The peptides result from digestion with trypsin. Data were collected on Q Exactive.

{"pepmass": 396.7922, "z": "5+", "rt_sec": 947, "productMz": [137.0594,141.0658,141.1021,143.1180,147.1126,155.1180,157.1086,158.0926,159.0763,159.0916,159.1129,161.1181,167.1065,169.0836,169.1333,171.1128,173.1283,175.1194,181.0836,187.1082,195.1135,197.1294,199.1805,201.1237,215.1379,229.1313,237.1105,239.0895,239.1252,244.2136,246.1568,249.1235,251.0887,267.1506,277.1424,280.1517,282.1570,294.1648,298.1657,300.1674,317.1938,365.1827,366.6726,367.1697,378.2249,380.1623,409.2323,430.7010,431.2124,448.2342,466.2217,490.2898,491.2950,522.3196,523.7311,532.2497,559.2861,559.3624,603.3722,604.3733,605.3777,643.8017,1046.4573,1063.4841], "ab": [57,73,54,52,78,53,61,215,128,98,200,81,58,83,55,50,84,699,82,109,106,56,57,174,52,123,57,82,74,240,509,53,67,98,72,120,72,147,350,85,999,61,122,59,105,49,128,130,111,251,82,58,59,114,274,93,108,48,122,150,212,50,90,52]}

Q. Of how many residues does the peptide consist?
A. Residues: 17.

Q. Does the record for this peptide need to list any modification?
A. Nope.

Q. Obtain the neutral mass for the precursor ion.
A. A neutral mass of 1978.925 Da follows from (m/z − 1.00728) × 5.

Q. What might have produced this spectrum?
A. {"HRHQWDADKASAEMAAR": "99%"}

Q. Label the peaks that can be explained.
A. 141.0658 -> AS-H2O internal; 157.1086 -> y_1-H2O; 158.0926 -> y_1-NH3; 159.0763 -> AS internal; 159.0916 -> imm W; 175.1194 -> y_1; 229.1313 -> y_2-NH3; 246.1568 -> y_2; 249.1235 -> b_5+++; 277.1424 -> b_2-NH3; 294.1648 -> b_2; 300.1674 -> y_3-NH3; 317.1938 -> y_3; 430.7010 -> b_6++; 431.2124 -> y_4-NH3; 448.2342 -> y_4; 466.2217 -> b_7++; 523.7311 -> b_8++; 559.2861 -> b_4; 1046.4573 -> b_8

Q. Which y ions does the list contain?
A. y1, y2, y3 and y4.

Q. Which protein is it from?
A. Putative Outer membrane protein, OmpA/MotB family (NITMOv2_0198, A0A0K2G6R5), residues 37 to 53.